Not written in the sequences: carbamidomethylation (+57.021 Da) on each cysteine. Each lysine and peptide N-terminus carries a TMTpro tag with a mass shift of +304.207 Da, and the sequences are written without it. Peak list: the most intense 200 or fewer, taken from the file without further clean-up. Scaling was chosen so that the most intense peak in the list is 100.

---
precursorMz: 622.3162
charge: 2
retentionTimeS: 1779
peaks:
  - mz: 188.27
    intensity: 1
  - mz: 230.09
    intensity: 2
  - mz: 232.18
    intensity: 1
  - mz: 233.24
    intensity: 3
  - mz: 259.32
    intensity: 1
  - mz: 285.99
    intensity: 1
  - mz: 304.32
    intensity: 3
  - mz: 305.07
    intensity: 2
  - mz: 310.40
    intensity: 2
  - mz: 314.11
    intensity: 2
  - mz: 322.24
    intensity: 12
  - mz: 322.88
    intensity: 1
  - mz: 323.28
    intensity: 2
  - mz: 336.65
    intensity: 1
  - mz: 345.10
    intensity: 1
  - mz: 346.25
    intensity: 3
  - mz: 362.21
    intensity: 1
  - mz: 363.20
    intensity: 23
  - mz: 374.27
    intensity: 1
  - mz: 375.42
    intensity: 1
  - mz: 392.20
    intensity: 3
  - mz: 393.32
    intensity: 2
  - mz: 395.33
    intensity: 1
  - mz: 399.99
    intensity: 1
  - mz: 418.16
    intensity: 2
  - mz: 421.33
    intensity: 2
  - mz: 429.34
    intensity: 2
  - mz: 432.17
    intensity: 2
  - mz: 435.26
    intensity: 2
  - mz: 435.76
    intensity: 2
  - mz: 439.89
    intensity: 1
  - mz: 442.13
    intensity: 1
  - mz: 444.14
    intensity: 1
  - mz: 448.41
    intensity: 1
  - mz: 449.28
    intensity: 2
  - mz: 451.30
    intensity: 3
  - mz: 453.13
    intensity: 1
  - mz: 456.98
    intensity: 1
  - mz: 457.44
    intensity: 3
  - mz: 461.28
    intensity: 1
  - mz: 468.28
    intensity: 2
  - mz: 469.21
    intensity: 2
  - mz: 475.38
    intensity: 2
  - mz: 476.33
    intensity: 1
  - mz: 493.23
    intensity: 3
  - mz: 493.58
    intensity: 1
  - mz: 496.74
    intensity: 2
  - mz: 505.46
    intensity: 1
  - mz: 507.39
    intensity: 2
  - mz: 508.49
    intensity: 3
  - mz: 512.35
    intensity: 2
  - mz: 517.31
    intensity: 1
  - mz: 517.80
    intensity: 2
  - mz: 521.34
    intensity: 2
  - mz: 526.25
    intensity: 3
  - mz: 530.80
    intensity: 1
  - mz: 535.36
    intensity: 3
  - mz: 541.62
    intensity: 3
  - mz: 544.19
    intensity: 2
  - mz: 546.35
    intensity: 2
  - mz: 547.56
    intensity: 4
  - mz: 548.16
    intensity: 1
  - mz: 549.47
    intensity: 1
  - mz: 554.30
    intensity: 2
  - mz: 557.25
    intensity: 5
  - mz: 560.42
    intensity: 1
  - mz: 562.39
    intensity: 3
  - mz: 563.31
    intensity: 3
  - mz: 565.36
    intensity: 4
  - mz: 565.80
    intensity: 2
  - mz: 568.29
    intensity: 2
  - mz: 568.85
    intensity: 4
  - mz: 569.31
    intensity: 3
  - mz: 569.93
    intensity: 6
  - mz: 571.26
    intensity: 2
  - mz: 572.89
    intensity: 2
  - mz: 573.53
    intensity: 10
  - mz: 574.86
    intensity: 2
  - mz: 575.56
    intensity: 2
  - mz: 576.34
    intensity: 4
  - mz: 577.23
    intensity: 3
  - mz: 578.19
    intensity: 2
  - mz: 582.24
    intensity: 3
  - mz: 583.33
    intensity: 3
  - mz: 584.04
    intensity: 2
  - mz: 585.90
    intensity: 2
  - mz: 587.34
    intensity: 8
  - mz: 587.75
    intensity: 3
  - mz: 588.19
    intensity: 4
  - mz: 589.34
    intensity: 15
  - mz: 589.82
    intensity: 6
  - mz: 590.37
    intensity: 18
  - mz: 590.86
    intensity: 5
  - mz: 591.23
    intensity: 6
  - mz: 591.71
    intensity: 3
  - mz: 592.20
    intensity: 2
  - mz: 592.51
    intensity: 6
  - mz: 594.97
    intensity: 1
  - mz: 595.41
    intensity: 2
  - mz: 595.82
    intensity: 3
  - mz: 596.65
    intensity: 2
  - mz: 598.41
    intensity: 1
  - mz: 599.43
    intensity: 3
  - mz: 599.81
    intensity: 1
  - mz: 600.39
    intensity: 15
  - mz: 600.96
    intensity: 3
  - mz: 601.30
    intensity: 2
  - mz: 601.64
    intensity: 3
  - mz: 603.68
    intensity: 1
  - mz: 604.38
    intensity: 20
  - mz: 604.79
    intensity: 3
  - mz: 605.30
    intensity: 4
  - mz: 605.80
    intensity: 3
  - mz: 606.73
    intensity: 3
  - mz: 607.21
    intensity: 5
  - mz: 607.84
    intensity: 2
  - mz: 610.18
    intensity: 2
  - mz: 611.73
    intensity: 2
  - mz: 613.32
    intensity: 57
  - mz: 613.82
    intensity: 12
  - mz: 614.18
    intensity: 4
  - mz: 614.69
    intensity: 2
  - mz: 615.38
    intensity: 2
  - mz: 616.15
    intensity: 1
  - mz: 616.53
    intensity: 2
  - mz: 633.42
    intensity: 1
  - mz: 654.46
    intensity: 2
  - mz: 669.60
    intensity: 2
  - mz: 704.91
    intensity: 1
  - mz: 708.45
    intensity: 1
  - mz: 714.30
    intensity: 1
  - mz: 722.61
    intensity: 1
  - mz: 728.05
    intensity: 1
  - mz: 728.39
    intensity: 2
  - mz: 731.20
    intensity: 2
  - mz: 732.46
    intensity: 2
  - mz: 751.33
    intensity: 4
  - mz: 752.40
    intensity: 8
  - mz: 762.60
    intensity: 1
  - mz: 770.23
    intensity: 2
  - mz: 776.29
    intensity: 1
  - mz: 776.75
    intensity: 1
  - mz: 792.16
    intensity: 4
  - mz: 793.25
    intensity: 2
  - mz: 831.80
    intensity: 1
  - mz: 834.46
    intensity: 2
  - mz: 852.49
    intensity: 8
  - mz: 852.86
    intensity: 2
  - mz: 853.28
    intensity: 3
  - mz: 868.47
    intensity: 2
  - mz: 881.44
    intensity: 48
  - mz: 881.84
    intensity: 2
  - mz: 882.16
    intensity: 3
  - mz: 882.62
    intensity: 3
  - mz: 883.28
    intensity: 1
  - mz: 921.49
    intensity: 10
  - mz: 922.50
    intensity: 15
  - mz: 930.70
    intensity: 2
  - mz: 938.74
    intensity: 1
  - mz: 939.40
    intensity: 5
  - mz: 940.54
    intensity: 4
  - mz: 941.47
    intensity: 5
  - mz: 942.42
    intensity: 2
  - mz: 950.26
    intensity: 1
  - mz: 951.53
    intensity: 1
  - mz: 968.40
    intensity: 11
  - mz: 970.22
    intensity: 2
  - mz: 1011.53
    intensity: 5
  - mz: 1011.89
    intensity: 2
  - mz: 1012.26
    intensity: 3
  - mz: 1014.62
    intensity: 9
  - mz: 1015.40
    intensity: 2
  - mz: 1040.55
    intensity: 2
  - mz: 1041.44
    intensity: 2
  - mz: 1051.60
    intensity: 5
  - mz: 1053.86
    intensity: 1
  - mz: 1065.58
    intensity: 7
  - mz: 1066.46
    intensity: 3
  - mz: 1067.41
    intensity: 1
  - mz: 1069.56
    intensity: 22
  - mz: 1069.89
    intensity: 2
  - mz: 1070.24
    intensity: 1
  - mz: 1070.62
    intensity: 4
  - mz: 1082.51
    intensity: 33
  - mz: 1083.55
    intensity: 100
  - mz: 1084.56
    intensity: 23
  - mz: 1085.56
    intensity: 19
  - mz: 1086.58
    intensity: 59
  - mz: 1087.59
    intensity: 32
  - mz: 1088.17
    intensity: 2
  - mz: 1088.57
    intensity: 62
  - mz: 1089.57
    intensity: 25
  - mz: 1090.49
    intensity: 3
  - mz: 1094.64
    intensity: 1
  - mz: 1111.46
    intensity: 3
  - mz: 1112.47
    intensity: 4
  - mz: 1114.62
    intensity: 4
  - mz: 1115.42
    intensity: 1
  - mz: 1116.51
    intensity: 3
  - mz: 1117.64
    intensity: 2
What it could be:
1. STQMESTR (prob. 0.95)
Chemical formula: C43[13C]7H87N13[15N]2O19S
Error: -1.6 ppm
Explained intensity: 20%
Backbone bonds with an ion: 6 of 7
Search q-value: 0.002
Protein's organism: Homo sapiens
Fragment matches: precursor-H2O(2+) (613.32), b5 (881.44), y3 (363.20), b7 (1069.56), b3-NH3 (604.38), b6 (968.40), b4 (752.40), y7 (852.49), b7-H2O (1051.60), y6 (751.33), b1 (392.20), b2 (493.23), y7-H2O (834.46)

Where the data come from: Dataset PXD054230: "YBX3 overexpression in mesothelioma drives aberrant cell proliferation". Sampled organism(s): Homo sapiens. Sample details: material: cultured cells; mixed conditions: mesothelioma patient-derived cell lines 7T, 8T, 13T and healthy primary control cells. The sample was digested using trypsin. Spectra were recorded on Orbitrap Fusion Lumos using CID fragmentation. MS2 resolution: low (0.5 m/z tolerance).